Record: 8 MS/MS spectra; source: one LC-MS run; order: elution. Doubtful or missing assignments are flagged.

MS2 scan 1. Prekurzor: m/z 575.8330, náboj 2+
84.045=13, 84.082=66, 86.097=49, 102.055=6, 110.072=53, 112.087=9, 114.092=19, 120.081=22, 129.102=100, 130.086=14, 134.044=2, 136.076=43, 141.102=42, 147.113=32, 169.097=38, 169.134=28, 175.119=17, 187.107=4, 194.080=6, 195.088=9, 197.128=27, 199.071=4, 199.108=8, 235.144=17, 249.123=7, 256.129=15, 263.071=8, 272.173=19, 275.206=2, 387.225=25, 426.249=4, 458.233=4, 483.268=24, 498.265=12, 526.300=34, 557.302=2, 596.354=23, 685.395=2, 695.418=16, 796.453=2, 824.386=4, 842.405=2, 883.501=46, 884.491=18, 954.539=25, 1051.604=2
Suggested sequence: VPASTVIGHAAK, confident, 99%
Precursor mass error: +0.7 ppm; Share of listed intensity explained: 70%; Bond coverage: 8 of 11; Protein's organism: Arabidopsis thaliana
Peak annotations: {"y1": 147.11, "y4": 426.25, "y5": 483.27, "y6": 596.35, "y7": 695.42, "y9": 883.50, "y10": 954.54, "y11^2+": 526.30, "b2": 197.13, "y1-H2O": 129.10, "y1-NH3": 130.09, "a2": 169.13, "int. PA-CO": 141.10, "int. PA": 169.10, "int. GH": 195.09, "int. PAS": 256.13, "immonium K-NH3": 84.08, "immonium L/I": 86.10, "immonium H": 110.07}

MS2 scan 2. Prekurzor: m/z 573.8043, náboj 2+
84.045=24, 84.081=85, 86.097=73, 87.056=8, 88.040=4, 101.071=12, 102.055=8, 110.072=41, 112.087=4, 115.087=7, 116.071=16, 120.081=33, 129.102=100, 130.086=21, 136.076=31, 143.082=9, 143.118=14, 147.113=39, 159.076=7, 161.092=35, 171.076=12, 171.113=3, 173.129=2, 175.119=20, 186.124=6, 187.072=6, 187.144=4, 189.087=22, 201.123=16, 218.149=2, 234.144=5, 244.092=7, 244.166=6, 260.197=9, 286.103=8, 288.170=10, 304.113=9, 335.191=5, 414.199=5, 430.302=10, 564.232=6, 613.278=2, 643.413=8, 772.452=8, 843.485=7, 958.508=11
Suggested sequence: TSDAENVAVLK, confident, 99%
Precursor mass error: +1.1 ppm; Share of listed intensity explained: 65%; Bond coverage: 7 of 10
Peak annotations: {"y1": 147.11, "y2": 260.20, "y4": 430.30, "y6": 643.41, "y7": 772.45, "y8": 843.49, "y9": 958.51, "b2": 189.09, "b3": 304.11, "y1-H2O": 129.10, "y1-NH3": 130.09, "b2-H2O": 171.08, "b3-H2O": 286.10, "a2": 161.09, "int. AENV": 414.20, "immonium E-H2O": 84.05, "immonium K-NH3": 84.08, "immonium L/I": 86.10, "immonium N": 87.06, "immonium D": 88.04, "immonium E": 102.06}

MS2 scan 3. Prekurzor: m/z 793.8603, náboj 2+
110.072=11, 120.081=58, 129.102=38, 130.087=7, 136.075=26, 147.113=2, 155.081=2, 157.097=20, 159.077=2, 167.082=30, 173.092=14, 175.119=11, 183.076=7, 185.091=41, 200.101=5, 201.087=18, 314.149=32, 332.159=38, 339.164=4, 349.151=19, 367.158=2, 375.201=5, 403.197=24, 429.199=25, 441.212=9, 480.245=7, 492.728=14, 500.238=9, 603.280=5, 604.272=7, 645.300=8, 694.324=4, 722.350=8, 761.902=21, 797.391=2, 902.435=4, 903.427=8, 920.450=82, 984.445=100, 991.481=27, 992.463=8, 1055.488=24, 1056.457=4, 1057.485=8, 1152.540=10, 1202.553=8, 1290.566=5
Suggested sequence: EAPSFAPTNQYM[Oxidation]SK, fairly confident, 90%
Precursor mass error: -1.4 ppm; Share of listed intensity explained: 68%; Bond coverage: 6 of 13
Peak annotations: {"y1": 147.11, "y8": 984.45, "y8^2+": 492.73, "y9": 1055.49, "y10": 1202.55, "y11^2+": 645.30, "b2": 201.09, "b6": 603.28, "y1-H2O": 129.10, "y1-NH3": 130.09, "y4-CH4SO": 480.25, "y6-CH4SO": 722.35, "y8-CH4SO": 920.45, "y9-CH4SO": 991.48, "b2-H2O": 183.08, "b4-H2O": 367.16, "a2": 173.09, "int. PSF-H2O": 314.15, "int. PSF": 332.16, "int. APSF": 403.20, "int. PTNQ": 441.21, "int. PTNQY": 604.27, "immonium F": 120.08, "immonium Y": 136.08}

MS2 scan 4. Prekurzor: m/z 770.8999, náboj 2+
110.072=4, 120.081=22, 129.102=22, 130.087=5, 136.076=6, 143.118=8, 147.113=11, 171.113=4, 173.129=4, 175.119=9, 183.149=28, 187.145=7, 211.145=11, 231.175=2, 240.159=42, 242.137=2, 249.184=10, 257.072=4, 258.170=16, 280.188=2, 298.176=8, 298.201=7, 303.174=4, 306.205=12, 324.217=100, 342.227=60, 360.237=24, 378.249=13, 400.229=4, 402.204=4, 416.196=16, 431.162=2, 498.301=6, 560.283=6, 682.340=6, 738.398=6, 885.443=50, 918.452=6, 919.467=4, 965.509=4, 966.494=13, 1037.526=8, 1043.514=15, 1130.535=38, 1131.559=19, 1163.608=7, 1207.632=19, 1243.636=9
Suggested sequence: SLPLSGTPEVQEQR, confident, 99%
Precursor mass error: -2.6 ppm; Share of listed intensity explained: 22%; Bond coverage: 7 of 13
Peak annotations: {"y1": 175.12, "y2": 303.17, "y4": 560.28, "y7": 885.44, "y9": 1043.51, "y10": 1130.54, "y11": 1243.64, "b3": 298.18, "b5": 498.30, "a2": 173.13}

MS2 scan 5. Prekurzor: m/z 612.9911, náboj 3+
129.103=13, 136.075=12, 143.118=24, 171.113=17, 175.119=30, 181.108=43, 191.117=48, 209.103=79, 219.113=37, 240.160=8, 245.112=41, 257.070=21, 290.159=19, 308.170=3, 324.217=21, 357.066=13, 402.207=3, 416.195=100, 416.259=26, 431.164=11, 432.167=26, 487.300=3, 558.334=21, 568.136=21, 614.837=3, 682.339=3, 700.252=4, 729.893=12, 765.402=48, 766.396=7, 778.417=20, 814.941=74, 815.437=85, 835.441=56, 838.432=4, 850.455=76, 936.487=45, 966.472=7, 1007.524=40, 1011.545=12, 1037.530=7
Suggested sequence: HAVATETVNNLRDQLR, fairly confident, 90%
Precursor mass error: -4.8 ppm; Share of listed intensity explained: 44%; Bond coverage: 7 of 15
Peak annotations: {"y1": 175.12, "y3": 416.26, "y10^2+": 614.84, "y12^2+": 729.89, "y13^2+": 765.40, "y14^2+": 814.94, "y15^2+": 850.46, "b2": 209.10, "b3": 308.17, "b3-H2O": 290.16, "a2": 181.11, "y14^2+ isotope": 815.44}

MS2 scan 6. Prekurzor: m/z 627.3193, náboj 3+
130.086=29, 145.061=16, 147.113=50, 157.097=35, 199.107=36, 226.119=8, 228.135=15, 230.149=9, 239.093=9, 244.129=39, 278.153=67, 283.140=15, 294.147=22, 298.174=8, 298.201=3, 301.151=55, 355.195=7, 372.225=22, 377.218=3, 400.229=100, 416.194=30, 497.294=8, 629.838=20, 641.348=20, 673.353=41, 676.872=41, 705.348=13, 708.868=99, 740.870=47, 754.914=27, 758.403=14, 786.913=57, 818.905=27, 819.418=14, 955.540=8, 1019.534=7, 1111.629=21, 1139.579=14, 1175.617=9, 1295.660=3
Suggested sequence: SGVGVASM[Oxidation]GVM[Oxidation]RPELVMK, leaning, 80%; SGVGVASM[Oxidation]GVMRPELVM[Oxidation]K, doubtful, 20%
Peak annotations, assuming the first: {"y1": 147.11, "y2": 278.15, "y3": 377.22, "y8": 1019.53, "y10": 1175.62, "y12^2+": 705.35, "y13^2+": 740.87, "y15^2+": 818.91, "b2": 145.06, "b3": 244.13, "b4": 301.15, "y1-NH3": 130.09, "y8-CH4SO": 955.54, "y10-CH4SO": 1111.63, "y12-CH4SO^2+": 673.35, "y13-CH4SO^2+": 708.87, "y15-CH4SO^2+": 786.91, "b3-H2O": 226.12, "b4-H2O": 283.14, "int. GVA": 228.14}

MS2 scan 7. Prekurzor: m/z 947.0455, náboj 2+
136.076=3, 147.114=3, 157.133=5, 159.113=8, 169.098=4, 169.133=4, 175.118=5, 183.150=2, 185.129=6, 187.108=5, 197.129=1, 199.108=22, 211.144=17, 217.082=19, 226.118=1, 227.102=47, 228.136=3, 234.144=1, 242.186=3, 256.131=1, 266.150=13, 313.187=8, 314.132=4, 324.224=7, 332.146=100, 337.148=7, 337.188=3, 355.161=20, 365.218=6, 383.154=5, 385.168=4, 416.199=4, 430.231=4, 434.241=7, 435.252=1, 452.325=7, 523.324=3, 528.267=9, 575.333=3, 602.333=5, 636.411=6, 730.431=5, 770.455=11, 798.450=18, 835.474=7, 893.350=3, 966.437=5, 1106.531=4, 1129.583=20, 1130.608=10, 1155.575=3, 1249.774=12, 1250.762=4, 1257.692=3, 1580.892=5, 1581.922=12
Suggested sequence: ALQPLLKPPAPAPAPVPES, fairly confident, 90%
Precursor mass error: -0.4 ppm; Share of listed intensity explained: 44%; Bond coverage: 7 of 18
Peak annotations: {"y3": 332.15, "y5": 528.27, "y12": 1129.58, "y13": 1257.69, "y16": 1580.89, "b2": 185.13, "b3": 313.19, "b5": 523.32, "b6": 636.41, "y2-H2O": 217.08, "y3-H2O": 314.13, "a2": 157.13, "int. PPA": 266.15, "int. PAPA": 337.19, "int. PAPV": 365.22, "int. PPAPA": 434.24, "int. PLLK": 452.33}

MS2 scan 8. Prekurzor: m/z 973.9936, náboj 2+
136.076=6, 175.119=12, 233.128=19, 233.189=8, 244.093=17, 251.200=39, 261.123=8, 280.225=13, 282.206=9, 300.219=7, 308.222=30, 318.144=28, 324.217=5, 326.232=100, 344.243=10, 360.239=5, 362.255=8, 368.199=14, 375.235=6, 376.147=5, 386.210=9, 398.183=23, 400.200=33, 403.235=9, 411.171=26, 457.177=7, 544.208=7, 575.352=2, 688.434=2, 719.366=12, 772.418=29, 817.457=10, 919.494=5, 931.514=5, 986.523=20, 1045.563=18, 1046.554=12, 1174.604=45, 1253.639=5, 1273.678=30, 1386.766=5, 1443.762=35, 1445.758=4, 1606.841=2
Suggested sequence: ENPYGLVENNELTVVTR, confident, 99%
Precursor mass error: -1.0 ppm; Share of listed intensity explained: 32%; Bond coverage: 12 of 16
Peak annotations: {"y1": 175.12, "y3": 375.24, "y5": 575.35, "y6": 688.43, "y8": 931.51, "y9": 1045.56, "y10": 1174.60, "y11": 1273.68, "y12": 1386.77, "y13": 1443.76, "y14": 1606.84, "b2": 244.09, "b5-NH3": 544.21, "int. PYG": 318.14, "immonium Y": 136.08}

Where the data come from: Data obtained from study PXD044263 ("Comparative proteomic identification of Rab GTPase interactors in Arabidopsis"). Sample origin: Arabidopsis thaliana. Liquid-grown seedling roots treated with NAA; DTSSP crosslinking, microsome solubilisation in CHAPS, anti-GFP magnetic bead co-IP; short SDS-PAGE, in-gel trypsin digestion; C18 nanoLC 60 min gradient, Q Exactive HF, top-12 HCD. Sample conditions: strain: Col-0; material: roots; treatment: naphthyl acetic acid; dose: 5 µM; time: 3 days after treatment (17 days growth); medium: 0.3x Murashige and Skoog, 1% sucrose, liquid; extract: anti-GFP co-immunoprecipitation of crosslinked microsomes. The protease used was trypsin.